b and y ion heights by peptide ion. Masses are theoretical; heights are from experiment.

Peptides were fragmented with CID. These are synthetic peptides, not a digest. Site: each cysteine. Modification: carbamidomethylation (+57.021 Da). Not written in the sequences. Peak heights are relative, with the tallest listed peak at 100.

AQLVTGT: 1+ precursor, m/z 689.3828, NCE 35
- {412.255, 100%} b4
- {513.303, 87%} b5
- {570.325, 85%} b6
- {313.187, 52%} b3
- {490.287, 27%} y5
- {377.203, 20%} y4
- {200.103, 13%} b2
- {278.135, 3%} y3
- {618.346, 3%} y6

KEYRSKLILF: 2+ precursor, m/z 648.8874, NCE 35
- {566.348, 100%} b9++
- {509.806, 45%} b8++
- {584.840, 34%} y9++
- {1018.604, 13%} b8
- {520.319, 9%} y8++
- {279.170, 8%} y2
- {905.520, 8%} b7
- {792.436, 7%} b6
- {1039.630, 7%} y8
- {633.433, 6%} y5
- {396.722, 5%} b6++
- {421.208, 4%} b3
- {453.264, 4%} b7++
- {438.787, 3%} y7++
- {1168.672, 3%} y9
- {258.145, 2%} b2
- {392.254, 2%} y3
- {505.338, 2%} y4
- {577.309, 2%} b4
- {664.341, 2%} b5
- {720.465, 2%} y6
- {876.567, 2%} y7
- {1131.688, 1%} b9

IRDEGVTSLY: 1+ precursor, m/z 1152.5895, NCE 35
- {514.262, 100%} b4
- {971.516, 95%} b9
- {385.219, 45%} b3
- {858.432, 30%} b8
- {670.352, 14%} b6
- {771.400, 12%} b7
- {571.283, 11%} b5
- {1039.505, 11%} y9
- {639.335, 2%} y6
- {768.377, 2%} y7

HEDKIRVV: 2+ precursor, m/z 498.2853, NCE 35
- {729.462, 100%} y6
- {614.435, 45%} y5
- {267.109, 43%} b2
- {858.504, 38%} y7
- {382.136, 22%} b3
- {390.212, 22%} b6++
- {439.746, 19%} b7++
- {486.340, 17%} y4
- {373.256, 13%} y3
- {429.756, 10%} y7++
- {365.235, 4%} y6++
- {510.231, 3%} b4
- {623.315, 3%} b5

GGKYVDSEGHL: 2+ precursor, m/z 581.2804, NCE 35
- {515.733, 100%} b10++
- {524.259, 81%} y9++
- {542.257, 76%} y5
- {756.352, 74%} y7
- {919.416, 72%} y8
- {657.284, 62%} y6
- {620.304, 45%} b6
- {406.208, 44%} b4
- {505.277, 38%} b5
- {243.145, 19%} b3
- {326.182, 18%} y3
- {836.378, 17%} b8
- {893.400, 13%} b9
- {552.770, 12%} y10++
- {269.161, 9%} y2
- {455.225, 9%} y4
- {707.336, 9%} b7
- {1030.459, 8%} b10
- {460.211, 4%} y8++
- {447.204, 3%} b9++
- {271.632, 1%} y5++

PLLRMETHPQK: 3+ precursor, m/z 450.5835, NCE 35
- {626.845, 100%} y10++
- {570.303, 88%} y9++
- {372.224, 63%} y3
- {602.319, 63%} b10++
- {489.763, 59%} b8++
- {611.370, 34%} b5
- {305.669, 22%} y5++
- {740.412, 17%} b6
- {421.234, 15%} b7++
- {435.711, 15%} y7++
- {147.113, 12%} y1
- {211.144, 12%} b2
- {841.460, 12%} b7
- {370.710, 10%} b6++
- {509.283, 10%} y4
- {513.761, 10%} y8++
- {610.331, 10%} y5
- {538.289, 7%} b9++
- {255.145, 5%} y4++
- {978.519, 5%} b8

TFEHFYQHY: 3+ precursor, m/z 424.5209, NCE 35
- {512.220, 100%} y7++
- {585.754, 54%} y8++
- {249.123, 21%} b2
- {379.169, 11%} y5++
- {545.741, 11%} b8++
- {447.199, 8%} y3
- {757.330, 6%} y5
- {515.225, 5%} b4
- {610.262, 5%} y4
- {182.081, 4%} y1
- {413.182, 3%} b6++
- {319.140, 2%} y2
- {258.116, 1%} b4++
- {331.650, 1%} b5++

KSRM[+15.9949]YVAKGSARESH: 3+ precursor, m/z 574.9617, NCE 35
- {743.343, 100%} y7
- {490.771, 73%} b8++
- {562.798, 46%} b10++
- {852.440, 27%} b7
- {784.404, 23%} b14++
- {471.741, 15%} y9++
- {528.253, 15%} y4
- {740.888, 15%} b13++
- {781.403, 15%} b6
- {372.151, 12%} y3
- {426.723, 12%} b7++
- {436.223, 12%} y8++
- {686.322, 12%} y6
- {797.891, 12%} y14++
- {942.475, 12%} y9
- {391.205, 8%} b6++
- {521.275, 8%} y10++
- {599.290, 8%} y5
- {871.438, 8%} y8
- {754.375, 4%} y13++

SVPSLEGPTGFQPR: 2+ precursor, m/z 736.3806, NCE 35
- {643.330, 100%} y12++
- {859.442, 12%} y8
- {988.485, 7%} y9
- {802.421, 6%} y7
- {1200.589, 3%} b12
- {272.172, 2%} y2
- {400.230, 2%} y3
- {613.319, 2%} b6
- {1072.531, 2%} b11
- {1285.654, 2%} y12
- {484.277, 1%} b5
- {604.320, 1%} y5
- {670.341, 1%} b7

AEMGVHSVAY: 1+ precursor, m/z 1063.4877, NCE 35
- {882.414, 100%} b9
- {811.377, 72%} b8
- {625.276, 29%} b6
- {712.308, 28%} b7
- {576.278, 18%} y5
- {863.408, 15%} y8
- {352.187, 3%} y3
- {732.367, 3%} y7
- {488.217, 2%} b5
- {675.346, 1%} y6

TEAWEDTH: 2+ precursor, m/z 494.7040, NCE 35
- {758.310, 100%} y6
- {231.098, 47%} b2
- {687.273, 31%} y5
- {488.214, 21%} b4
- {302.135, 20%} b3
- {257.124, 10%} y2
- {372.151, 9%} y3
- {501.194, 7%} y4
- {617.257, 7%} b5
- {732.284, 6%} b6
- {379.659, 3%} y6++
- {444.180, 3%} y7++
- {156.077, 2%} y1
- {251.101, 1%} y4++
- {344.140, 1%} y5++